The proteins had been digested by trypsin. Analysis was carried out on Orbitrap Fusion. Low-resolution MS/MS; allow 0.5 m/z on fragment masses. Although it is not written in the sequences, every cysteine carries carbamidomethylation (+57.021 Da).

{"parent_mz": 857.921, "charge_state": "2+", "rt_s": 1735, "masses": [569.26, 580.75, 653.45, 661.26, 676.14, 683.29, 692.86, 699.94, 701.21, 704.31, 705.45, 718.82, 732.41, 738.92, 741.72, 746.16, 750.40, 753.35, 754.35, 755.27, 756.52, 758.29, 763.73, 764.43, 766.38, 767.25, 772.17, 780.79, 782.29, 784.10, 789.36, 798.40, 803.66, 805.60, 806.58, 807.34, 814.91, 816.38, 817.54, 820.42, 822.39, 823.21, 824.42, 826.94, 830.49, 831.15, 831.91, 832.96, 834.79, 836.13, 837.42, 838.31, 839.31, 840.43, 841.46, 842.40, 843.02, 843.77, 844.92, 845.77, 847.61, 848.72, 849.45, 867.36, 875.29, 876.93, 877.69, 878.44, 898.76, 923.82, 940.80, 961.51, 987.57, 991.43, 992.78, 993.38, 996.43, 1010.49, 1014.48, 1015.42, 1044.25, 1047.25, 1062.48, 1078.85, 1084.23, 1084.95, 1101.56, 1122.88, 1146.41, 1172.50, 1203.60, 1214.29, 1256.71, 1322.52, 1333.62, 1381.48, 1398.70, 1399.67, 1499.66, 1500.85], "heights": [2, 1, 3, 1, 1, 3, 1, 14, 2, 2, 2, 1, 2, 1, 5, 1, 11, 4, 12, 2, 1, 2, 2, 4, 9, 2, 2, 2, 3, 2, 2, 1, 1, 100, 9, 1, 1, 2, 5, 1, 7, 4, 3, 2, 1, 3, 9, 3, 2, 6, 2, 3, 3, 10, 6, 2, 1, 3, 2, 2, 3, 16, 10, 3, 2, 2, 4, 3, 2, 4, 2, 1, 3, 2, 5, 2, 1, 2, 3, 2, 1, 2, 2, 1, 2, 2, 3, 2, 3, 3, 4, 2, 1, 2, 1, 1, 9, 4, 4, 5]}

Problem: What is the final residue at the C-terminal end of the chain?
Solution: Lysine, symbol K.

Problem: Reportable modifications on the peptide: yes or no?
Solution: None to report.

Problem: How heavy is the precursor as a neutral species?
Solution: 1713.827 Da, from (m/z − 1.00728) × 2.

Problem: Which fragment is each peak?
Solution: y6 at 653.45, y7 +T at 754.35, y8 +L at 867.36, y9 +F at 1014.48, y10 +S at 1101.56, y13 +PEA at 1398.70, y13^2+ at 699.94, y14 +T at 1499.66, y14^2+ at 750.40, b10 at 1062.48, y15-H2O^2+ at 805.60, b7-H2O at 683.29, prec-H2O^2+ at 848.72, y7 13C at 755.27, y13 13C at 1399.67

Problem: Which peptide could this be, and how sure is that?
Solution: {"SQTPEASFLTQTGGYK": "secure"}

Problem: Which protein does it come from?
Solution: DUF917 domain-containing protein (PTZ04_07400, A0ABT5UN16), residues 225 to 240 (other genes whose proteins hold it: 2).